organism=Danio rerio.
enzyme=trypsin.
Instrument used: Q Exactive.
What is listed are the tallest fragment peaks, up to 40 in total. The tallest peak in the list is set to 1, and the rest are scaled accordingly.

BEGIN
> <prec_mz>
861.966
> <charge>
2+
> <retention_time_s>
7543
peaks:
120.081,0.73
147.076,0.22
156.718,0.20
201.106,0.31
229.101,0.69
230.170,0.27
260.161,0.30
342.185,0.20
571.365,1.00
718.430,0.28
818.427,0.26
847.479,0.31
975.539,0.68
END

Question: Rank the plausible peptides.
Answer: [TMT6plex]-LLDFEQFLPMLQ
Probability: 99%
Competing matches: -

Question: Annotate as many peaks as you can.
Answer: {"120.081": "imm F", "147.076": "y1", "201.106": "int(PM-28)", "229.101": "int(PM)", "230.170": "tag ion", "260.161": "y2", "342.185": "int(LPM)", "571.365": "b3", "718.430": "b4", "847.479": "b5", "975.539": "b6"}